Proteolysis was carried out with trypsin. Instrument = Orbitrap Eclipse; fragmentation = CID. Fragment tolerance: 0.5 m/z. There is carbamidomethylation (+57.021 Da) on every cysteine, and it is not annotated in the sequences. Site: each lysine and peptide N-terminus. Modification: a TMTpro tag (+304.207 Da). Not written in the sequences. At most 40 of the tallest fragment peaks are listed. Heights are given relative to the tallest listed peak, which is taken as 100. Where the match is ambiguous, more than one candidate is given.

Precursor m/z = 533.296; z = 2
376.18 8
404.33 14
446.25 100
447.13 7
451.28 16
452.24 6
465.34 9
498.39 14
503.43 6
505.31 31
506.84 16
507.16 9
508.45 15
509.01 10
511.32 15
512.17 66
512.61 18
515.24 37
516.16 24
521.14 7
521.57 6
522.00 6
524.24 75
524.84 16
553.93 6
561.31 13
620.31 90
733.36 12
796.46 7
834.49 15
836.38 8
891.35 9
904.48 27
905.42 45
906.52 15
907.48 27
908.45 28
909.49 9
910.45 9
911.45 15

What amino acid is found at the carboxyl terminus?
Arginine, i.e. R.

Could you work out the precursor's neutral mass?
1064.577 Da, the result of (m/z minus 1.00728) times 2.

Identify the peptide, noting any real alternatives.
1. AEDLTGR (0.99)

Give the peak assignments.
b1	376.18
y4	446.25
y4+i	447.13
b2	505.31
prec-H2O^2	524.24
y5	561.31
b3	620.31
b4	733.36
b5	834.49
b6	891.35

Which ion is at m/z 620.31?
The peak at m/z 620.31 is the ion b3, which here means the first 3 residues (AED), charge 1+.